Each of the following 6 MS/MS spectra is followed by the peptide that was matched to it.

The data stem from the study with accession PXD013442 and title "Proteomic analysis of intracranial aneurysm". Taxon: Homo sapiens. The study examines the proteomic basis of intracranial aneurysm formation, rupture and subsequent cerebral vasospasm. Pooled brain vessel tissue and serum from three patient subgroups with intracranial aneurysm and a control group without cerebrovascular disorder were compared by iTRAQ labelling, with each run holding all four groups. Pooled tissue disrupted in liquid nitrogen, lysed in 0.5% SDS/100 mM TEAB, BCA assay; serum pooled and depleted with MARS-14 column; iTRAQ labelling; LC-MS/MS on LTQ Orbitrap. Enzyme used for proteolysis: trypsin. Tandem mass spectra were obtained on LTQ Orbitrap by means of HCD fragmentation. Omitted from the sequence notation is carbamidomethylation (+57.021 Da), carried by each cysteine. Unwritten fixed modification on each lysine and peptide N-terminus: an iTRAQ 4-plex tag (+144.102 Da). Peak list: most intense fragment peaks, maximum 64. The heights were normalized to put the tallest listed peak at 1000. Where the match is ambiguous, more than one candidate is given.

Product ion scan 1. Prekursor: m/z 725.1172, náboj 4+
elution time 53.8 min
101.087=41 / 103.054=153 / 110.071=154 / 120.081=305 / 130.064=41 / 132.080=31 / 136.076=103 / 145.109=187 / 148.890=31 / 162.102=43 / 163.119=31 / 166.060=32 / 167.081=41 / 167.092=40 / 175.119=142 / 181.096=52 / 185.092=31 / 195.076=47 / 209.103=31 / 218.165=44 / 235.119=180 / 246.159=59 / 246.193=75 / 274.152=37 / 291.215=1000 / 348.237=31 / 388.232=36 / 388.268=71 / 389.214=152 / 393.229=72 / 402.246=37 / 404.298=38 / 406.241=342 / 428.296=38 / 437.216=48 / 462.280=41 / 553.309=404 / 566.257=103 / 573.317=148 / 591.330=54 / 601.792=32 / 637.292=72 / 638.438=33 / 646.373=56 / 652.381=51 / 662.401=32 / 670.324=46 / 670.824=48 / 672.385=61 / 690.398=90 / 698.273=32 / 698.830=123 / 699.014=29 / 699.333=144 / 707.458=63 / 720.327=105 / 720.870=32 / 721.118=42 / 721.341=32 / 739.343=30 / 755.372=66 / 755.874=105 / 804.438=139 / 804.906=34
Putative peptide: TFPTVNPTTGEVIGHVAEGDRADVDR 90%
Bonds covered: 12 of 25; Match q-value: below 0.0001; Organism: Homo sapiens; Neutral mass: 2896.440 Da
Ion assignments:
101.087=41 (unknown) / 103.054=153 (unknown) / 110.071=154 (imm(H)) / 120.081=305 (imm(F)) / 130.064=41 (unknown) / 132.080=31 (unknown) / 136.076=103 (unknown) / 145.109=187 (whole tag) / 148.890=31 (unknown) / 162.102=43 (unknown) / 163.119=31 (unknown) / 166.060=32 (unknown) / 167.081=41 (unknown) / 167.092=40 (unknown) / 175.119=142 (y1) / 181.096=52 (unknown) / 185.092=31 (unknown) / 195.076=47 (unknown) / 209.103=31 (unknown) / 218.165=44 (a1) / 235.119=180 (unknown) / 246.159=59 (b1) / 246.193=75 (unknown) / 274.152=37 (unknown) / 291.215=1000 (unknown) / 348.237=31 (unknown) / 388.232=36 (unknown) / 388.268=71 (unknown) / 389.214=152 (y3) / 393.229=72 (b2) / 402.246=37 (unknown) / 404.298=38 (unknown) / 406.241=342 (unknown) / 428.296=38 (unknown) / 437.216=48 (HVAE internal) / 462.280=41 (a3) / 553.309=404 (unknown) / 566.257=103 (unknown) / 573.317=148 (b4-H2O) / 591.330=54 (b4) / 601.792=32 (y11++) / 637.292=72 (unknown) / 638.438=33 (unknown) / 646.373=56 (unknown) / 652.381=51 (unknown) / 662.401=32 (a5) / 670.324=46 (y12++) / 670.824=48 (y12++ isotope) / 672.385=61 (b5-H2O) / 690.398=90 (b5) / 698.273=32 (unknown) / 698.830=123 (y13++) / 699.014=29 (unknown) / 699.333=144 (y13++ isotope) / 707.458=63 (unknown) / 720.327=105 (unknown) / 720.870=32 (parent-NH3++++) / 721.118=42 (parent-NH3++++ isotope) / 721.341=32 (unknown) / 739.343=30 (unknown) / 755.372=66 (y14++) / 755.874=105 (y14++ isotope) / 804.438=139 (b6) / 804.906=34 (y15++)

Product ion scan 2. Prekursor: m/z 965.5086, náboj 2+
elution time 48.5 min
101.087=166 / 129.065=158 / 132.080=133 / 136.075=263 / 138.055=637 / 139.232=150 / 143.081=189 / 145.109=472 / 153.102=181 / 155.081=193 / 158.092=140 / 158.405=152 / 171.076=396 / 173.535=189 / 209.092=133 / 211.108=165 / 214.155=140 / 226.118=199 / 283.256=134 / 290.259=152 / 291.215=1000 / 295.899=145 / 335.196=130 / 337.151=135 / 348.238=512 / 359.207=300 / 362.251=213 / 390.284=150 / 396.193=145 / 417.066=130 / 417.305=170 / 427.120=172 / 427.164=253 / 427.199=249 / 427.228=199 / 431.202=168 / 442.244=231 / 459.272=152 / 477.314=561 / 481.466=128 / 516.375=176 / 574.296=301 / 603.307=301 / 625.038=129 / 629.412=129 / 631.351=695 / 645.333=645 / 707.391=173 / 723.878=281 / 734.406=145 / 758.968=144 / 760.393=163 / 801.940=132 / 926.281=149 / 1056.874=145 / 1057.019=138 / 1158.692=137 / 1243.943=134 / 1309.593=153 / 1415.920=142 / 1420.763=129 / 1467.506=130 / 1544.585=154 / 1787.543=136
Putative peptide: VDTNAPDLSLEGPEGK 90%
Bonds covered: 7 of 15; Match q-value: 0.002; Organism: Homo sapiens; Neutral mass: 1929.003 Da
Ion assignments:
101.087=166 (unknown) / 129.065=158 (unknown) / 132.080=133 (unknown) / 136.075=263 (unknown) / 138.055=637 (unknown) / 139.232=150 (unknown) / 143.081=189 (unknown) / 145.109=472 (whole tag) / 153.102=181 (unknown) / 155.081=193 (unknown) / 158.092=140 (unknown) / 158.405=152 (unknown) / 171.076=396 (unknown) / 173.535=189 (unknown) / 209.092=133 (unknown) / 211.108=165 (unknown) / 214.155=140 (unknown) / 226.118=199 (unknown) / 283.256=134 (unknown) / 290.259=152 (unknown) / 291.215=1000 (y1) / 295.899=145 (unknown) / 335.196=130 (unknown) / 337.151=135 (unknown) / 348.238=512 (y2) / 359.207=300 (b2) / 362.251=213 (unknown) / 390.284=150 (unknown) / 396.193=145 (unknown) / 417.066=130 (unknown) / 417.305=170 (unknown) / 427.120=172 (unknown) / 427.164=253 (unknown) / 427.199=249 (unknown) / 427.228=199 (unknown) / 431.202=168 (unknown) / 442.244=231 (b3-H2O) / 459.272=152 (y3-H2O) / 477.314=561 (unknown) / 481.466=128 (unknown) / 516.375=176 (unknown) / 574.296=301 (b4) / 603.307=301 (unknown) / 625.038=129 (unknown) / 629.412=129 (unknown) / 631.351=695 (y5) / 645.333=645 (b5) / 707.391=173 (unknown) / 723.878=281 (unknown) / 734.406=145 (unknown) / 758.968=144 (unknown) / 760.393=163 (y6) / 801.940=132 (unknown) / 926.281=149 (unknown) / 1056.874=145 (unknown) / 1057.019=138 (unknown) / 1158.692=137 (unknown) / 1243.943=134 (unknown) / 1309.593=153 (unknown) / 1415.920=142 (unknown) / 1420.763=129 (unknown) / 1467.506=130 (unknown) / 1544.585=154 (unknown) / 1787.543=136 (unknown)

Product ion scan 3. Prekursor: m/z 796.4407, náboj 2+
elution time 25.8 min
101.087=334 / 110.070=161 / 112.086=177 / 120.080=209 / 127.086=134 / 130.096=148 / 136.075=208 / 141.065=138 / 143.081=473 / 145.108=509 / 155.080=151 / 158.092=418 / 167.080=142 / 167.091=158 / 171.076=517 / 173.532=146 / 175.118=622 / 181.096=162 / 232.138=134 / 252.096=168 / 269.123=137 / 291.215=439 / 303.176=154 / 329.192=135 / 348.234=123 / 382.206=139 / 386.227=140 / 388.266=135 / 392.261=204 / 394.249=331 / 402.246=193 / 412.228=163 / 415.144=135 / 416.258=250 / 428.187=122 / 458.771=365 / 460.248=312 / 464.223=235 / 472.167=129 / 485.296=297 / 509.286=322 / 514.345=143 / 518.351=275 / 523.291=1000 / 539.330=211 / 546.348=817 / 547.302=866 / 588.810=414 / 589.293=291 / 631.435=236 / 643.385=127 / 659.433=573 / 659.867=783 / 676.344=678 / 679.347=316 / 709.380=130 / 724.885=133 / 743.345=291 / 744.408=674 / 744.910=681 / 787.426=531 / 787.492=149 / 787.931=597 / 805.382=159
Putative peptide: EKLQEEMLQR 99%
Bonds covered: 9 of 9; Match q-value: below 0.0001; Organism: Homo sapiens; Neutral mass: 1590.867 Da
Ion assignments:
101.087=334 (unknown) / 110.070=161 (unknown) / 112.086=177 (imm(R-NH3)) / 120.080=209 (unknown) / 127.086=134 (unknown) / 130.096=148 (unknown) / 136.075=208 (unknown) / 141.065=138 (unknown) / 143.081=473 (unknown) / 145.108=509 (whole tag) / 155.080=151 (unknown) / 158.092=418 (y1-NH3) / 167.080=142 (unknown) / 167.091=158 (unknown) / 171.076=517 (unknown) / 173.532=146 (unknown) / 175.118=622 (y1) / 181.096=162 (unknown) / 232.138=134 (unknown) / 252.096=168 (unknown) / 269.123=137 (unknown) / 291.215=439 (unknown) / 303.176=154 (y2) / 329.192=135 (unknown) / 348.234=123 (unknown) / 382.206=139 (unknown) / 386.227=140 (unknown) / 388.266=135 (unknown) / 392.261=204 (unknown) / 394.249=331 (unknown) / 402.246=193 (unknown) / 412.228=163 (unknown) / 415.144=135 (unknown) / 416.258=250 (y3) / 428.187=122 (unknown) / 458.771=365 (b5++) / 460.248=312 (unknown) / 464.223=235 (unknown) / 472.167=129 (unknown) / 485.296=297 (unknown) / 509.286=322 (unknown) / 514.345=143 (KLQ internal) / 518.351=275 (a2) / 523.291=1000 (b6++) / 539.330=211 (unknown) / 546.348=817 (b2) / 547.302=866 (y4) / 588.810=414 (b7++) / 589.293=291 (unknown) / 631.435=236 (a3) / 643.385=127 (KLQE internal) / 659.433=573 (b3) / 659.867=783 (y9++) / 676.344=678 (y5) / 679.347=316 (unknown) / 709.380=130 (b9++) / 724.885=133 (unknown) / 743.345=291 (unknown) / 744.408=674 (unknown) / 744.910=681 (unknown) / 787.426=531 (parent-H2O++) / 787.492=149 (b4) / 787.931=597 (parent-NH3++) / 805.382=159 (y6)

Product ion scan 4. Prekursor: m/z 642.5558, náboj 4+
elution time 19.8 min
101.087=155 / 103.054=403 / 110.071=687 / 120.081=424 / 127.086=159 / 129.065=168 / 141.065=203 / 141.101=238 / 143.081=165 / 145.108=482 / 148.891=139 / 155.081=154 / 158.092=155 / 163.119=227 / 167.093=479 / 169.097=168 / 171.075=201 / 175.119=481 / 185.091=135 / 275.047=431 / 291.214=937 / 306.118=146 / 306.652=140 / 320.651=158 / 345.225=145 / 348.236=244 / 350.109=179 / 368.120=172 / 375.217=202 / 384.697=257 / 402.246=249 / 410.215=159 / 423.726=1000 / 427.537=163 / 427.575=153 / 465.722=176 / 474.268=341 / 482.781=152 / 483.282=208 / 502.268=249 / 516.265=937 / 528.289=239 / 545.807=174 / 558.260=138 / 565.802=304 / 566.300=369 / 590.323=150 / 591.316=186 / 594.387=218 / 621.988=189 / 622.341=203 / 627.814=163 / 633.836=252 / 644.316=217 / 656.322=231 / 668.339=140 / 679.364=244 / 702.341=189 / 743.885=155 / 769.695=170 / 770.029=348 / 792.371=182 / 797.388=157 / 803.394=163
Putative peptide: TVETRDGQVINETSQHHDDLE 90%
Bonds covered: 9 of 20; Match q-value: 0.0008; Organism: Homo sapiens; Neutral mass: 2566.194 Da
Ion assignments:
101.087=155 (unknown) / 103.054=403 (unknown) / 110.071=687 (imm(H)) / 120.081=424 (unknown) / 127.086=159 (unknown) / 129.065=168 (unknown) / 141.065=203 (unknown) / 141.101=238 (unknown) / 143.081=165 (unknown) / 145.108=482 (whole tag) / 148.891=139 (unknown) / 155.081=154 (unknown) / 158.092=155 (unknown) / 163.119=227 (unknown) / 167.093=479 (unknown) / 169.097=168 (unknown) / 171.075=201 (unknown) / 175.119=481 (unknown) / 185.091=135 (unknown) / 275.047=431 (unknown) / 291.214=937 (unknown) / 306.118=146 (unknown) / 306.652=140 (unknown) / 320.651=158 (unknown) / 345.225=145 (b2) / 348.236=244 (unknown) / 350.109=179 (unknown) / 368.120=172 (HDD internal) / 375.217=202 (unknown) / 384.697=257 (unknown) / 402.246=249 (unknown) / 410.215=159 (unknown) / 423.726=1000 (b6++) / 427.537=163 (unknown) / 427.575=153 (unknown) / 465.722=176 (unknown) / 474.268=341 (b3) / 482.781=152 (unknown) / 483.282=208 (unknown) / 502.268=249 (unknown) / 516.265=937 (b8++) / 528.289=239 (unknown) / 545.807=174 (unknown) / 558.260=138 (unknown) / 565.802=304 (b9++) / 566.300=369 (b9++ isotope) / 590.323=150 (unknown) / 591.316=186 (unknown) / 594.387=218 (unknown) / 621.988=189 (unknown) / 622.341=203 (b10++) / 627.814=163 (unknown) / 633.836=252 (unknown) / 644.316=217 (unknown) / 656.322=231 (unknown) / 668.339=140 (unknown) / 679.364=244 (b11++) / 702.341=189 (unknown) / 743.885=155 (b12++) / 769.695=170 (b19+++) / 770.029=348 (b19+++ isotope) / 792.371=182 (unknown) / 797.388=157 (unknown) / 803.394=163 (unknown)

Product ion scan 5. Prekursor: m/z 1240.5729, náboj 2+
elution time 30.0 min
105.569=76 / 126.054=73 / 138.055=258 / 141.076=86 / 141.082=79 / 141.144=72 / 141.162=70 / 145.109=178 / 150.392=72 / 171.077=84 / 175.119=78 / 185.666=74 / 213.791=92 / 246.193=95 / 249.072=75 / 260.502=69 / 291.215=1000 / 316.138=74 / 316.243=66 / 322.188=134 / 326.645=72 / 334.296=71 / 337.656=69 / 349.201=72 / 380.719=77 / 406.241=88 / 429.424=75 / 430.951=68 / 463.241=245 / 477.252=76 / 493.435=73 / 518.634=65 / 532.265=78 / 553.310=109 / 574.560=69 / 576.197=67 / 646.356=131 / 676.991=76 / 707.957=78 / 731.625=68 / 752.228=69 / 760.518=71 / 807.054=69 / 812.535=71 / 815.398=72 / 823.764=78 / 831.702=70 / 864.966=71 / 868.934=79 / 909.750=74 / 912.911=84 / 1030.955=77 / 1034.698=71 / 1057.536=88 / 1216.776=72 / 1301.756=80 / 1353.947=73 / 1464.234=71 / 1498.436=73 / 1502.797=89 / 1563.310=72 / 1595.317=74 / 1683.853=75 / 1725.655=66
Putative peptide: GFNCESKPEAEETCFDK 90%
Bonds covered: 5 of 16; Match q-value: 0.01; Organism: Homo sapiens; Neutral mass: 2479.131 Da
Ion assignments:
105.569=76 (unknown) / 126.054=73 (unknown) / 138.055=258 (unknown) / 141.076=86 (unknown) / 141.082=79 (unknown) / 141.144=72 (unknown) / 141.162=70 (unknown) / 145.109=178 (whole tag) / 150.392=72 (unknown) / 171.077=84 (unknown) / 175.119=78 (unknown) / 185.666=74 (unknown) / 213.791=92 (unknown) / 246.193=95 (unknown) / 249.072=75 (unknown) / 260.502=69 (unknown) / 291.215=1000 (y1) / 316.138=74 (unknown) / 316.243=66 (unknown) / 322.188=134 (unknown) / 326.645=72 (unknown) / 334.296=71 (unknown) / 337.656=69 (unknown) / 349.201=72 (b2) / 380.719=77 (unknown) / 406.241=88 (y2) / 429.424=75 (unknown) / 430.951=68 (unknown) / 463.241=245 (b3) / 477.252=76 (unknown) / 493.435=73 (unknown) / 518.634=65 (unknown) / 532.265=78 (unknown) / 553.310=109 (y3) / 574.560=69 (unknown) / 576.197=67 (unknown) / 646.356=131 (unknown) / 676.991=76 (unknown) / 707.957=78 (unknown) / 731.625=68 (unknown) / 752.228=69 (unknown) / 760.518=71 (unknown) / 807.054=69 (unknown) / 812.535=71 (unknown) / 815.398=72 (unknown) / 823.764=78 (unknown) / 831.702=70 (unknown) / 864.966=71 (unknown) / 868.934=79 (unknown) / 909.750=74 (unknown) / 912.911=84 (unknown) / 1030.955=77 (unknown) / 1034.698=71 (unknown) / 1057.536=88 (unknown) / 1216.776=72 (unknown) / 1301.756=80 (unknown) / 1353.947=73 (unknown) / 1464.234=71 (unknown) / 1498.436=73 (unknown) / 1502.797=89 (unknown) / 1563.310=72 (unknown) / 1595.317=74 (unknown) / 1683.853=75 (unknown) / 1725.655=66 (unknown)

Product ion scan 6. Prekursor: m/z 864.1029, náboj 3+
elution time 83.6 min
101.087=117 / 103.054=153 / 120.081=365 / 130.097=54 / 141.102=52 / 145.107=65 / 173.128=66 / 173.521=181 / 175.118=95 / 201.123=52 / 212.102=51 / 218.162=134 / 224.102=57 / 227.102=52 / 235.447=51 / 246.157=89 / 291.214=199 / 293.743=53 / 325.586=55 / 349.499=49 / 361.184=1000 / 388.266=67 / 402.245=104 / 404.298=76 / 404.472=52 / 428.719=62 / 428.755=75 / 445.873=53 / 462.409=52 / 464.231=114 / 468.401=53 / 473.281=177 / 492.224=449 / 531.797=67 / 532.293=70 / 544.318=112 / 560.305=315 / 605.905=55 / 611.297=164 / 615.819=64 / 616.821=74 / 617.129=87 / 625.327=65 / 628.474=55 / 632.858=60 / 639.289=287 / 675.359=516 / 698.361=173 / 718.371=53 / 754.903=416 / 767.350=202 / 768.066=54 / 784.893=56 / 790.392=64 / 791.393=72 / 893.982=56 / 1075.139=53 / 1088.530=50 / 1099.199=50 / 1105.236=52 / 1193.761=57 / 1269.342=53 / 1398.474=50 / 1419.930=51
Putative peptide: TDMFQTVDLFEGKDMAAVQR 99%
Bonds covered: 15 of 19; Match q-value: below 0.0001; Organism: Homo sapiens; Neutral mass: 2589.287 Da
Ion assignments:
101.087=117 (unknown) / 103.054=153 (unknown) / 120.081=365 (imm(F)) / 130.097=54 (unknown) / 141.102=52 (unknown) / 145.107=65 (whole tag) / 173.128=66 (TV-CO internal) / 173.521=181 (unknown) / 175.118=95 (y1) / 201.123=52 (TV internal) / 212.102=51 (unknown) / 218.162=134 (a1) / 224.102=57 (unknown) / 227.102=52 (unknown) / 235.447=51 (unknown) / 246.157=89 (b1) / 291.214=199 (unknown) / 293.743=53 (unknown) / 325.586=55 (unknown) / 349.499=49 (unknown) / 361.184=1000 (b2) / 388.266=67 (unknown) / 402.245=104 (y3) / 404.298=76 (unknown) / 404.472=52 (unknown) / 428.719=62 (unknown) / 428.755=75 (unknown) / 445.873=53 (unknown) / 462.409=52 (unknown) / 464.231=114 (a3) / 468.401=53 (unknown) / 473.281=177 (y4) / 492.224=449 (b3) / 531.797=67 (y8++) / 532.293=70 (y8++ isotope) / 544.318=112 (y5) / 560.305=315 (y9++) / 605.905=55 (unknown) / 611.297=164 (a4) / 615.819=64 (y10-H2O++) / 616.821=74 (unknown) / 617.129=87 (unknown) / 625.327=65 (unknown) / 628.474=55 (unknown) / 632.858=60 (unknown) / 639.289=287 (b4) / 675.359=516 (y6) / 698.361=173 (y11++) / 718.371=53 (unknown) / 754.903=416 (y12++) / 767.350=202 (b5) / 768.066=54 (unknown) / 784.893=56 (unknown) / 790.392=64 (y7) / 791.393=72 (unknown) / 893.982=56 (unknown) / 1075.139=53 (unknown) / 1088.530=50 (unknown) / 1099.199=50 (unknown) / 1105.236=52 (unknown) / 1193.761=57 (unknown) / 1269.342=53 (unknown) / 1398.474=50 (unknown) / 1419.930=51 (unknown)